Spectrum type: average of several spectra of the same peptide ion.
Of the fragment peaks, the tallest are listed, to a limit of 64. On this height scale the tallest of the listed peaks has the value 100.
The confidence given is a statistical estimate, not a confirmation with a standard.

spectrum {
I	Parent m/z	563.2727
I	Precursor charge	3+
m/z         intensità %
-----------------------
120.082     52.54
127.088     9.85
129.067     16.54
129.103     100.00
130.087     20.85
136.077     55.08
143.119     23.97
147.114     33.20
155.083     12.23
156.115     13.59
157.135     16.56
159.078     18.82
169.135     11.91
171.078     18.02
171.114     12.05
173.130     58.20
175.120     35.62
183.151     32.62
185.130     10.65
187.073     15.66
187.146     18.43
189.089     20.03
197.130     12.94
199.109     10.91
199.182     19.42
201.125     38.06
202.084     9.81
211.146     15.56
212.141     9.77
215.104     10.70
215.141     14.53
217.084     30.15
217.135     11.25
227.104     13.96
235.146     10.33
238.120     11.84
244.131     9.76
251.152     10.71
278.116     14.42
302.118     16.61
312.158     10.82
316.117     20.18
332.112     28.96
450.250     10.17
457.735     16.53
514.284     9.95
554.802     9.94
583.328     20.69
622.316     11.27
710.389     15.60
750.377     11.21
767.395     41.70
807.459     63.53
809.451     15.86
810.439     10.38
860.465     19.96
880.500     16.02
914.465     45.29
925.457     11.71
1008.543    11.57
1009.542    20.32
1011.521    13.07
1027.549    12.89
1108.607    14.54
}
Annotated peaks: 175.120: y(1) +R, 767.395: y(7), 914.465: y(8) +F, 457.735: y(8)++, 1027.549: y(9) +L, 514.284: y(9)++, 622.316: y(11)++ +DT, 217.084: b(2) +TD, 332.112: b(3) +D, 750.377: y(7)-NH3, 189.089: a(2), 120.082: F immonium
Sequences that fit: {"TDDLDTLFGNNHGLR": 0.99}
Formula: C71H110N22O26
Matched intensity: 24%
Bond coverage: 7 of 14
Residues whose order the peaks leave open: T1-D2, D5-T6, G9-L14

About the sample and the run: Organism(s): Escherichia coli. The fragments were produced by HCD.